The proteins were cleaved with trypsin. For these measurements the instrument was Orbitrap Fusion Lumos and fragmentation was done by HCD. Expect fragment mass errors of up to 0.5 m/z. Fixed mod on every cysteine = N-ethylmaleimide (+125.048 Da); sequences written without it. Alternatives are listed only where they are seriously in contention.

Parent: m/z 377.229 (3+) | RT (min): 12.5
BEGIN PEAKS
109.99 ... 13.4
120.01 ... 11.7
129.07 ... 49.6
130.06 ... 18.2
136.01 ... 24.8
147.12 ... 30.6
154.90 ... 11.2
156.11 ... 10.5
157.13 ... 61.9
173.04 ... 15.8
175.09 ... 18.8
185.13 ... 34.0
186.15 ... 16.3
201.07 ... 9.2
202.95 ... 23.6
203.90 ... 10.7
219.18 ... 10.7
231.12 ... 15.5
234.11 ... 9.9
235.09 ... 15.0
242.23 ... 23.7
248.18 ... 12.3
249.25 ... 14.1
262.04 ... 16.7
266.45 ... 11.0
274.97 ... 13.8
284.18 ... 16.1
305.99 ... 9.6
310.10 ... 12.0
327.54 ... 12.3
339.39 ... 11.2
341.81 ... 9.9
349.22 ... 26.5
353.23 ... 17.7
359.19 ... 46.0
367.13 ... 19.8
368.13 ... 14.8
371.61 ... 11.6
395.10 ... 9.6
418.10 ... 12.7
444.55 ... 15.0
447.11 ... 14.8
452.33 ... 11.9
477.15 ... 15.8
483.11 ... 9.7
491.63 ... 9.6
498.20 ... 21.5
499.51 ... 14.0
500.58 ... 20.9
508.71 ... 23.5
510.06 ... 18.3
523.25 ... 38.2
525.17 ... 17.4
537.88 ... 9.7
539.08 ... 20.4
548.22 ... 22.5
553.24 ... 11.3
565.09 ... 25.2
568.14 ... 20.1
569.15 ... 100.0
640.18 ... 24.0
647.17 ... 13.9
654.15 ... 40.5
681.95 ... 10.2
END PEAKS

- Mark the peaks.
    147.12 y1
  284.18 y2
  447.11 y3
  548.22 y4
  274.97 y4^2
  508.71 y8^2
  129.07 y1-18
  242.23 b2 or b4^2
  109.99 Imm-H
  136.01 Imm-Y

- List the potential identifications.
  LKLQVTYHK - 99%

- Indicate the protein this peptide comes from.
  Sucrase-isomaltase, intestinal (Mgam, A0A571BF69), residues 1012 to 1020.

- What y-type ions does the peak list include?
  y1, y2, y3, y4 and y8.